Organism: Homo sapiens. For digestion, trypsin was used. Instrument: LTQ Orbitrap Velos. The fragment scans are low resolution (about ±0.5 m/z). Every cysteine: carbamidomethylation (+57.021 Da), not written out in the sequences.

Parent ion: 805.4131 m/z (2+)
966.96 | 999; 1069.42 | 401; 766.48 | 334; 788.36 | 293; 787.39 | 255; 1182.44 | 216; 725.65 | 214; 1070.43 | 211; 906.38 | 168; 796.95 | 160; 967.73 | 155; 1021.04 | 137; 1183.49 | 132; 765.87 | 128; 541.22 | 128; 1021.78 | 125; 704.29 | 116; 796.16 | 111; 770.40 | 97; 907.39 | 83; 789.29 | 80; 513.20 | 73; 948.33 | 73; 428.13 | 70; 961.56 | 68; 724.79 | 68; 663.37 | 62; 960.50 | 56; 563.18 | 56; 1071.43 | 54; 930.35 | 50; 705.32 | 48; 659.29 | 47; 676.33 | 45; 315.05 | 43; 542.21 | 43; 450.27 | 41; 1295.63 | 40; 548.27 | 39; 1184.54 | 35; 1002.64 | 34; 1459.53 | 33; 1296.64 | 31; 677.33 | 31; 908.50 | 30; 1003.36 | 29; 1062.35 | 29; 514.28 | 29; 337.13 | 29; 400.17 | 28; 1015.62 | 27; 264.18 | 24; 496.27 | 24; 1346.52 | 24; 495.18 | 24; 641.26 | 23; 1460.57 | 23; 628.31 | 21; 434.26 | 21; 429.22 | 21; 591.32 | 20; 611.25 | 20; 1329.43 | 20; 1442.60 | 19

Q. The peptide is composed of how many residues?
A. The peptide has 14 residues.

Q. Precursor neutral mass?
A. Multiplying (m/z − 1.00728) by 2 gives a neutral mass of 1608.812 Da.

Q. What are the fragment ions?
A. y2 at 264.18, y4 at 434.26, y5 at 548.27, y6 at 663.37, y8 at 906.38, y9 at 1069.42, y10 at 1182.44, y11 at 1295.63, b3 at 315.05, b4 at 428.13, b5 at 541.22, b6 at 704.29, b9 at 1062.35, b12 at 1346.52, b13 at 1459.53, b8-NH3 at 930.35, b12-NH3 at 1329.43, b13-NH3 at 1442.60, a4 at 400.17, a5 at 513.20, a6 at 676.33, parent-H2O++ at 796.16, b4 isotope at 429.22, b5 isotope at 542.21, b6 isotope at 705.32, y8 isotope at 907.39, y9 isotope at 1070.43, y10 isotope at 1183.49, y11 isotope at 1296.64, b13 isotope at 1460.57

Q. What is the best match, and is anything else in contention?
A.
* GPCIIYNEDNGIIK[Label:2H(4)]	99%

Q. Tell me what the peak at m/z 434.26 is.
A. At m/z 434.26: y4, corresponding to the last 4 residues (GIIK), charge 1+.

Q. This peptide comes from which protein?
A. Large ribosomal subunit protein uL4 (RPL4, P36578), residues 206 to 219.

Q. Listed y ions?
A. y2, y4, y5, y6, y8, y9, y10 and y11.